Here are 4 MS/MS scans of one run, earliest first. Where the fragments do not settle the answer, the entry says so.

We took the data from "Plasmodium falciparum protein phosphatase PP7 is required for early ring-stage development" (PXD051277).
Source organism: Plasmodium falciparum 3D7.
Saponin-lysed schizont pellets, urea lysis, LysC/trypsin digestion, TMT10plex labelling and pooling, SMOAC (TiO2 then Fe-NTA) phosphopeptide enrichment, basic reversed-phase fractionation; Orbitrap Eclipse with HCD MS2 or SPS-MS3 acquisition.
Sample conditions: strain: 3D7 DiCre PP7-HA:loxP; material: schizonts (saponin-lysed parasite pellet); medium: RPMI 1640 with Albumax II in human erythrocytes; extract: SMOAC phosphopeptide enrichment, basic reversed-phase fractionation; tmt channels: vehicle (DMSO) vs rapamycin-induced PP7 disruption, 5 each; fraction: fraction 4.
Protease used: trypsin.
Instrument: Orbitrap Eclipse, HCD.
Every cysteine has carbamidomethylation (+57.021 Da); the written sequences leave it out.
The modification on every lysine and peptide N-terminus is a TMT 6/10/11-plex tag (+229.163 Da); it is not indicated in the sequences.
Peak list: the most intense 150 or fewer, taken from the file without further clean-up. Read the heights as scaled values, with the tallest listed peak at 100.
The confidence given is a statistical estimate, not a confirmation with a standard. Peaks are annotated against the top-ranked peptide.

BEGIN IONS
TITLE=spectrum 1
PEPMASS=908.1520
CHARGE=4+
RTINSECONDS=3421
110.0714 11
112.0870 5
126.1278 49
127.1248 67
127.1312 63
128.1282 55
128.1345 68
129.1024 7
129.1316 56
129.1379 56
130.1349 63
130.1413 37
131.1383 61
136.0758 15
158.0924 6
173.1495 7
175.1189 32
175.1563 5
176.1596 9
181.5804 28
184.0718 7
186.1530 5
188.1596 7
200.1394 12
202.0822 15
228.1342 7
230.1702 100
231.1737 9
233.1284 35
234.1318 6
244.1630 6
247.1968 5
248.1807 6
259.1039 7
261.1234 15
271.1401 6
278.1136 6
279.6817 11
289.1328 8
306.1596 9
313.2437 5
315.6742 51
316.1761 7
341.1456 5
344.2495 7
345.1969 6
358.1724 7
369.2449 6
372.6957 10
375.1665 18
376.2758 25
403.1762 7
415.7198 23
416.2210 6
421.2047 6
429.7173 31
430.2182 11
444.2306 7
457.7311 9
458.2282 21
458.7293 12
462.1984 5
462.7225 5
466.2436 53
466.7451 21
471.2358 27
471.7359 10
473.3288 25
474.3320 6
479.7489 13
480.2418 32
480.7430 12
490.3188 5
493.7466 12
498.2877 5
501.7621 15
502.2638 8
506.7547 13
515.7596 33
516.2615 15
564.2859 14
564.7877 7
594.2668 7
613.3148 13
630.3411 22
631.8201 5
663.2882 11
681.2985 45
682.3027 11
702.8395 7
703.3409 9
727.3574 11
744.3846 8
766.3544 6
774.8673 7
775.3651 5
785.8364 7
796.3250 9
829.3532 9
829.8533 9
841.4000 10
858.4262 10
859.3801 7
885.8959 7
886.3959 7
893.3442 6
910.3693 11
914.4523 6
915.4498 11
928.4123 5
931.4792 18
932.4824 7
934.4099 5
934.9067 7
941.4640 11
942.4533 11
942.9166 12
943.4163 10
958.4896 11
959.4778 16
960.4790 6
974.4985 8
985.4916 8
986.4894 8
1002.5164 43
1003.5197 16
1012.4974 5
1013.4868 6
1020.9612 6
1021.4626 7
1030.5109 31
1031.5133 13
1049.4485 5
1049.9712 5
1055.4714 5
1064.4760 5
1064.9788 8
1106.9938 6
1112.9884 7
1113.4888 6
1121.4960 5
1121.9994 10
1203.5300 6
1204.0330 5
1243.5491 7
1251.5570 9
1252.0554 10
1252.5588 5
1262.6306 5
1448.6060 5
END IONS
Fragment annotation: 175.12 [y1]; 306.16 [y2]; 594.27 [y5]; 681.30 [y6]; 796.33 [y7]; 910.37 [y8]; 630.34 [b3]; 315.67 [b3++]; 744.38 [b4]; 372.70 [b4++]; 858.43 [b5]; 429.72 [b5++]; 959.48 [b6]; 480.24 [b6++]; 1030.51 [b7]; 515.76 [b7++]; 564.29 [b8++]; 702.84 [b10++]; 774.87 [b12++]; 1064.98 [b17++]; 158.09 [y1-NH3]; 289.13 [y2-NH3]; 403.18 [y3-NH3]; 663.29 [y6-H2O]; 893.34 [y8-NH3]; 1049.45 [y9-NH3]; 785.84 [y14-H3PO4++]; 829.35 [y15-H3PO4++]; 885.90 [y16-H3PO4++]; 942.92 [y17-H3PO4++]; 1020.96 [y19-H3PO4++]; 1064.48 [y20-H3PO4++]; 1121.50 [y21-H3PO4++]; 1251.56 [y23-H3PO4++]; 498.29 [b2-NH3]; 613.31 [b3-NH3]; 727.36 [b4-NH3]; 841.40 [b5-NH3]; 421.20 [b5-NH3++]; 941.46 [b6-H2O]; 942.45 [b6-NH3]; 471.24 [b6-H2O++]; 1012.50 [b7-H2O]; 1013.49 [b7-NH3]; 506.75 [b7-H2O++]; 766.35 [b12-NH3++]; 931.48 [a6]; 1002.52 [a7]; 184.07 [internal NS-H2O]; 200.14 [internal NL-CO]; 202.08 [internal NS]; 228.13 [internal NL]; 233.13 [internal PY-CO]; 259.10 [internal NSG]; 261.12 [internal PY]; 271.14 [internal GVN]; 278.11 [internal YN]; 358.17 [internal NSGV]; 375.17 [internal PYN]; 462.20 [internal PYNS]; 112.09 [immonium R-NH3]; 136.08 [immonium Y]; 230.17 [cleaved tag]; 126.13 [tag reporter]; 127.12 [tag reporter]; 127.13 [tag reporter]; 128.13 [tag reporter]; 128.13 [tag reporter]; 129.13 [tag reporter]; 129.14 [tag reporter]; 130.13 [tag reporter]; 130.14 [tag reporter]; 131.14 [tag reporter]; 231.17 [cleaved tag isotope]; 234.13 [internal PY-CO isotope]; 316.18 [b3++ isotope]; 430.22 [b5++ isotope]; 471.74 [b6-H2O++ isotope]; 480.74 [b6++ isotope]; 516.26 [b7++ isotope]; 564.79 [b8++ isotope]; 682.30 [y6 isotope]; 703.34 [b10++ isotope]; 775.37 [b12++ isotope]; 829.85 [y15-H3PO4++ isotope]; 886.40 [y16-H3PO4++ isotope]; 932.48 [a6 isotope]; 943.42 [y17-H3PO4++ isotope]; 960.48 [b6 isotope]; 1003.52 [a7 isotope]; 1021.46 [y19-H3PO4++ isotope]; 1031.51 [b7 isotope]; 1122.00 [y21-H3PO4++ isotope]; 1252.06 [y23-H3PO4++ isotope]; 1252.56 [y23-H3PO4++ 2nd isotope]
Proposed peptides: {"REDNNTAPYNSGVNLSS(ph)SSNFRNDSSSNMR": "tentative, 45%", "REDNNTAPYNSGVNLSSS(ph)SNFRNDSSSNMR": "doubtful, 20%", "REDNNTAPYNSGVNLSSSS(ph)NFRNDSSSNMR": "doubtful, 20%", "REDNNTAPYNSGVNLS(ph)SSSNFRNDSSSNMR": "doubtful, 10%"}

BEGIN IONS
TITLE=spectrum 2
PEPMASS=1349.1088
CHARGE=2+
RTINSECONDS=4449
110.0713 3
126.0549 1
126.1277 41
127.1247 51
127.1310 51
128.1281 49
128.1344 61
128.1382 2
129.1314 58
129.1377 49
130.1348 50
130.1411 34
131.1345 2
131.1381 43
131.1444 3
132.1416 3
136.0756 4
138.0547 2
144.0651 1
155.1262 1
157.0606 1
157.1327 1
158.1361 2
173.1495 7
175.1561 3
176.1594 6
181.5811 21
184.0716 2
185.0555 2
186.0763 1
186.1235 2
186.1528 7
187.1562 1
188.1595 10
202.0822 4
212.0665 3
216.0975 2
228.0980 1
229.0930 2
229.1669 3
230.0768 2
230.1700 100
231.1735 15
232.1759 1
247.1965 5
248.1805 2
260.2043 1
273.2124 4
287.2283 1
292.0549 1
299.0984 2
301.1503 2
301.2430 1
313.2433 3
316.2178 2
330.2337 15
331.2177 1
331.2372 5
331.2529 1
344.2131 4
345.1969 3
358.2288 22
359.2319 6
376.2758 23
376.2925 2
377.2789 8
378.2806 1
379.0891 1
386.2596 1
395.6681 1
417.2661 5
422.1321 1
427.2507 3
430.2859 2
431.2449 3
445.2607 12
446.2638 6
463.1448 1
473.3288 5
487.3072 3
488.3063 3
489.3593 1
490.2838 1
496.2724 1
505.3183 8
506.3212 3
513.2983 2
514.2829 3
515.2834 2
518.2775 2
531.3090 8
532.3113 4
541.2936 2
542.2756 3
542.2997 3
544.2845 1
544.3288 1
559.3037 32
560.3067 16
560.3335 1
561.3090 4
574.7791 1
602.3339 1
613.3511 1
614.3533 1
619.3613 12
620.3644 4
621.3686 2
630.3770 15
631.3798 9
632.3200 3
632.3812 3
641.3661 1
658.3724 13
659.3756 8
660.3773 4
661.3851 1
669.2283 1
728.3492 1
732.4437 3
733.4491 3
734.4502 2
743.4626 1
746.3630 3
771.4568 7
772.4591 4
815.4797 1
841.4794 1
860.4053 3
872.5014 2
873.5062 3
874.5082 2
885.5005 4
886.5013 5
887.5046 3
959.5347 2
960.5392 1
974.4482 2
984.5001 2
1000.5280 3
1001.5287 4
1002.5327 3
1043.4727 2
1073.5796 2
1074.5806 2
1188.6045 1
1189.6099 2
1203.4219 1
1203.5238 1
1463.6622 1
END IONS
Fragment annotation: 376.28 [y1]; 505.32 [y2]; 619.36 [y3]; 732.44 [y4]; 358.23 [b1]; 445.26 [b2]; 559.30 [b3]; 658.37 [b4]; 771.46 [b5]; 885.50 [b6]; 1000.53 [b7]; 487.31 [y2-H2O]; 602.33 [y3-NH3]; 815.48 [y5-CH4SO]; 872.50 [y6-CH4SO]; 959.53 [y7-CH4SO]; 1073.58 [y8-CH4SO]; 1188.60 [y9-CH4SO]; 427.25 [b2-H2O]; 541.29 [b3-H2O]; 542.28 [b3-NH3]; 330.23 [a1]; 417.27 [a2]; 531.31 [a3]; 630.38 [a4]; 743.46 [a5]; 301.15 [internal SNV]; 136.08 [immonium Y]; 230.17 [cleaved tag]; 126.13 [tag reporter]; 127.12 [tag reporter]; 127.13 [tag reporter]; 128.13 [tag reporter]; 128.13 [tag reporter]; 128.14 [tag reporter]; 129.13 [tag reporter]; 129.14 [tag reporter]; 130.13 [tag reporter]; 130.14 [tag reporter]; 131.13 [tag reporter]; 131.14 [tag reporter]; 131.14 [tag reporter]; 132.14 [tag reporter isotope]; 231.17 [cleaved tag isotope]; 232.18 [cleaved tag 2nd isotope]; 331.24 [a1 isotope]; 359.23 [b1 isotope]; 377.28 [y1 isotope]; 378.28 [y1 2nd isotope]; 446.26 [b2 isotope]; 506.32 [y2 isotope]; 532.31 [a3 isotope]; 560.31 [b3 isotope]; 561.31 [b3 2nd isotope]; 620.36 [y3 isotope]; 621.37 [y3 2nd isotope]; 631.38 [a4 isotope]; 632.38 [a4 2nd isotope]; 659.38 [b4 isotope]; 660.38 [b4 2nd isotope]; 661.39 [b4 3rd isotope]; 733.45 [y4 isotope]; 734.45 [y4 2nd isotope]; 772.46 [b5 isotope]; 960.54 [y7-CH4SO isotope]; 1001.53 [b7 isotope]; 1002.53 [b7 2nd isotope]; 1074.58 [y8-CH4SO isotope]
Proposed peptides: {"QSNVLNDSY(ph)DDNSGM(ox)INEK": "leaning, 75%", "QSNVLNDSYDDNS(ph)GM(ox)INEK": "doubtful, 15%", "QSNVLNDS(ph)YDDNSGM(ox)INEK": "doubtful, 5%"}

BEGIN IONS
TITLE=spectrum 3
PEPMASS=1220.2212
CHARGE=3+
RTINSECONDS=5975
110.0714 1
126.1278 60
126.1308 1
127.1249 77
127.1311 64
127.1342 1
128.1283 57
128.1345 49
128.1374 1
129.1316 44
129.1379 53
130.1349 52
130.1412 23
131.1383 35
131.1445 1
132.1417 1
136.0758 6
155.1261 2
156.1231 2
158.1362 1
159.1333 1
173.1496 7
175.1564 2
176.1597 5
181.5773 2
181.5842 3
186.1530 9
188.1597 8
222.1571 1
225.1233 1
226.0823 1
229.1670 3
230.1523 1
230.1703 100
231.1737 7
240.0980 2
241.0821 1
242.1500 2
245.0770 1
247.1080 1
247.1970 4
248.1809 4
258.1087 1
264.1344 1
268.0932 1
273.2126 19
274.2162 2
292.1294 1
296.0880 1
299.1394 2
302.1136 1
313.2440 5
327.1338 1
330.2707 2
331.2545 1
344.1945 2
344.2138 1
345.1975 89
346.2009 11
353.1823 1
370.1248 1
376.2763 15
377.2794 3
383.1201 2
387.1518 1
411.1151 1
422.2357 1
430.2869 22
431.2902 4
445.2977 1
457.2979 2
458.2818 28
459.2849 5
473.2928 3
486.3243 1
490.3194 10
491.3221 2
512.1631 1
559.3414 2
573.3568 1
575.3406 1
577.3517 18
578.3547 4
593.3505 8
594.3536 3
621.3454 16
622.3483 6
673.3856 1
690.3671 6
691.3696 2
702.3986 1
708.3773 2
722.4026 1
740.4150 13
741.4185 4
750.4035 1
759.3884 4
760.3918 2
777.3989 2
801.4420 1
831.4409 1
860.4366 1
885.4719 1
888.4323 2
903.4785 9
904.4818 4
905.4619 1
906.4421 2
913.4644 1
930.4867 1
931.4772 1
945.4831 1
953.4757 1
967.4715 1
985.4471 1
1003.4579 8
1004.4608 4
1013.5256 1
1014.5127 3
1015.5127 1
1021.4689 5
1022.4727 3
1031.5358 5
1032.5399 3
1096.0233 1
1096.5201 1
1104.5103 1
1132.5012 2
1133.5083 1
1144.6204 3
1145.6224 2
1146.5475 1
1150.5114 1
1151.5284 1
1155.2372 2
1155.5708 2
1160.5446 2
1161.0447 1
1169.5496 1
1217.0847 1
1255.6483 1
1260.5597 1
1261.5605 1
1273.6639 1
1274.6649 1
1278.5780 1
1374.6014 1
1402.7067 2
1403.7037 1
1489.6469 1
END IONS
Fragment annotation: 376.28 [y1]; 490.32 [y2]; 577.35 [y3]; 740.42 [y4]; 903.48 [y5]; 1031.54 [y6]; 1144.62 [y7]; 1273.66 [y8]; 1402.71 [y9]; 345.20 [b1]; 458.28 [b2]; 621.35 [b3]; 708.38 [b4]; 473.29 [y2-NH3]; 559.34 [y3-H2O]; 722.40 [y4-H2O]; 885.47 [y5-H2O]; 1013.53 [y6-H2O]; 1014.51 [y6-NH3]; 1255.65 [y8-H2O]; 690.37 [b4-H2O]; 777.40 [b5-H3PO4]; 906.44 [b6-H3PO4]; 1021.47 [b7-H3PO4]; 1150.51 [b8-H3PO4]; 1278.58 [b9-H3PO4]; 430.29 [a2]; 593.35 [a3]; 240.10 [internal EQ-H2O]; 242.15 [internal LQ]; 245.08 [internal ED]; 258.11 [internal EQ]; 264.13 [internal QY-CO]; 292.13 [internal QY]; 299.14 [internal YY-CO]; 327.13 [internal YY]; 387.15 [internal QEE]; 486.32 [internal KQ]; 136.08 [immonium Y]; 230.17 [cleaved tag]; 126.13 [tag reporter]; 126.13 [tag reporter]; 127.12 [tag reporter]; 127.13 [tag reporter]; 127.13 [tag reporter]; 128.13 [tag reporter]; 128.13 [tag reporter]; 128.14 [tag reporter]; 129.13 [tag reporter]; 129.14 [tag reporter]; 130.13 [tag reporter]; 130.14 [tag reporter]; 131.14 [tag reporter]; 131.14 [tag reporter]; 132.14 [tag reporter isotope]; 231.17 [cleaved tag isotope]; 346.20 [b1 isotope]; 377.28 [y1 isotope]; 431.29 [a2 isotope]; 459.28 [b2 isotope]; 491.32 [y2 isotope]; 578.35 [y3 isotope]; 594.35 [a3 isotope]; 622.35 [b3 isotope]; 691.37 [b4-H2O isotope]; 741.42 [y4 isotope]; 904.48 [y5 isotope]; 1015.51 [y6-NH3 isotope]; 1022.47 [b7-H3PO4 isotope]; 1032.54 [y6 isotope]; 1145.62 [y7 isotope]; 1274.66 [y8 isotope]; 1403.70 [y9 isotope]
Proposed peptides: {"DIYSS(ph)EDEQNNS(ph)KQEELQYYSNK": "fairly confident, 90%", "DIYS(ph)SEDEQNNS(ph)KQEELQYYSNK": "doubtful, 10%"}

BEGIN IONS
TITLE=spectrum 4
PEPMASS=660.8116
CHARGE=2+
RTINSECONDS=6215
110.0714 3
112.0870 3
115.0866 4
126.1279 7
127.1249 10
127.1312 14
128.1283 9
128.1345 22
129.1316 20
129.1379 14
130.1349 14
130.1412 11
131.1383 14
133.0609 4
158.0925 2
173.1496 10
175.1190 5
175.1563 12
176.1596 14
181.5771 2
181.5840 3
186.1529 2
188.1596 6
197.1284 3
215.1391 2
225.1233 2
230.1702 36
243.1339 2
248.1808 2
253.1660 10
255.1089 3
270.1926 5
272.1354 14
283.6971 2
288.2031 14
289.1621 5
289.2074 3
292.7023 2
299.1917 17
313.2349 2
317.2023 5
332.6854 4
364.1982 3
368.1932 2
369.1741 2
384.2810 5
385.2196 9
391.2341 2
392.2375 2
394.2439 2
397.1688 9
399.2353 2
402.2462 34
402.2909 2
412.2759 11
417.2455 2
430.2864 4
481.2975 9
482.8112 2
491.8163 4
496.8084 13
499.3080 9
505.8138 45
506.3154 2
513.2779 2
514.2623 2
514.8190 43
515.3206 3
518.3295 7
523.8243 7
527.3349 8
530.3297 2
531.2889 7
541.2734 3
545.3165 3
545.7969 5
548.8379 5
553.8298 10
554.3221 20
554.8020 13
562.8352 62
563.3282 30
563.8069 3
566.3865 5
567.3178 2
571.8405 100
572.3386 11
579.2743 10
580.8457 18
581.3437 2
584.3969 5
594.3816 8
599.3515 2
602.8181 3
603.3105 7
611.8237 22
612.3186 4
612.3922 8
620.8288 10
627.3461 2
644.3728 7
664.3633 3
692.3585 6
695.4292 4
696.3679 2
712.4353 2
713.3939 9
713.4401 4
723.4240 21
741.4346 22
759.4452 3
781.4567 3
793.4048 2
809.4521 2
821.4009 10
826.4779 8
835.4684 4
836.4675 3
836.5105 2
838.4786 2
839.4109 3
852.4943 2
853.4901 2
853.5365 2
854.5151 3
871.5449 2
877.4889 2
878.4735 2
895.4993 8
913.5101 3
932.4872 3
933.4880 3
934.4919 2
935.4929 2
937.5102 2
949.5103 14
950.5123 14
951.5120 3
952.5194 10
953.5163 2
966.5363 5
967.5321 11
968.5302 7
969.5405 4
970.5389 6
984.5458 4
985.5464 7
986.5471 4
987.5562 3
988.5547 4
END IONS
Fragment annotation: 133.06 [y1]; 289.16 [y2]; 402.25 [y3]; 531.29 [y4]; 644.37 [y5]; 397.17 [b1]; 272.14 [y2-NH3]; 385.22 [y3-NH3]; 513.28 [y4-H2O]; 514.26 [y4-NH3]; 627.35 [y5-NH3]; 713.39 [y6-H3PO4]; 826.48 [y7-H3PO4]; 412.28 [b2-H3PO4]; 579.27 [b3-H3PO4]; 692.36 [b4-H3PO4]; 821.40 [b5-H3PO4]; 545.80 [b7-H3PO4++]; 369.17 [a1]; 611.82 [p-H3PO4++]; 112.09 [immonium R-NH3]; 230.17 [cleaved tag]; 126.13 [tag reporter]; 127.12 [tag reporter]; 127.13 [tag reporter]; 128.13 [tag reporter]; 128.13 [tag reporter]; 129.13 [tag reporter]; 129.14 [tag reporter]; 130.13 [tag reporter]; 130.14 [tag reporter]; 131.14 [tag reporter]
Proposed peptides: {"S(ph)LS(ph)IELRN": "confident, 99%"}